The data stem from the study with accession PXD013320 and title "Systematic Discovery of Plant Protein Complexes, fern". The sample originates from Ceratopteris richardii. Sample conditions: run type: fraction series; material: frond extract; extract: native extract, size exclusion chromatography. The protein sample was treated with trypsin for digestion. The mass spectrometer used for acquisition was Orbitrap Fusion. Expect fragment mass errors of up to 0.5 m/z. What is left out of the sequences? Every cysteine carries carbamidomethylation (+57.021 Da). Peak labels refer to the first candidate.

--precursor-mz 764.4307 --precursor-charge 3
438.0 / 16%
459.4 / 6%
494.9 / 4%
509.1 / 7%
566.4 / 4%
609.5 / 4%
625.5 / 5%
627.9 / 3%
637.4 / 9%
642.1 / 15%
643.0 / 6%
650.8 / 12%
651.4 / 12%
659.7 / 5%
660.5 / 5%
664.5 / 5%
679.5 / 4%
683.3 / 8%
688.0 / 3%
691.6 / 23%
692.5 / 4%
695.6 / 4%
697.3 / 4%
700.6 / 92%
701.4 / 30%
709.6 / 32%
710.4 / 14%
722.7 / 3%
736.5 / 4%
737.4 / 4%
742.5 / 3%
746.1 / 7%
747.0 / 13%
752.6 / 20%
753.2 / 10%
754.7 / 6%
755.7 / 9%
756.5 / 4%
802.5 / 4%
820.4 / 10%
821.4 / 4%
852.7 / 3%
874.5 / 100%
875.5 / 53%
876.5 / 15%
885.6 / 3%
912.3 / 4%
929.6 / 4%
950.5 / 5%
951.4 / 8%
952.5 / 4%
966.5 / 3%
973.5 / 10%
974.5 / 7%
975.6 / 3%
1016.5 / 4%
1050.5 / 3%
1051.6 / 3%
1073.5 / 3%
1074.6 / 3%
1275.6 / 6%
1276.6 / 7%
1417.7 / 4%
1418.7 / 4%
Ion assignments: 664.5 y6, 874.5 y8, 438.0 y8++, 973.5 y9, 1074.6 y10, 1275.6 y12, 688.0 y13++, 736.5 y14++, 820.4 b8, 1016.5 b10, 609.5 b12++, 1417.7 b14, 709.6 b14++, 885.6 b18++, 802.5 b8-H2O, 650.8 b13-H2O++, 700.6 b14-H2O++, 821.4 b8 13C, 875.5 y8 13C, 974.5 y9 13C, 1418.7 b14 13C
Proposed peptide: AVVHVISNPVNSTVPIAAEVFK
Probability: 90%
Molecular formula: C105H171N27O30
Mass error: +0.8 ppm
Share of listed intensity explained: 55%
Bonds covered: 8 of 21
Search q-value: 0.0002
Precursor neutral mass: 2290.270 Da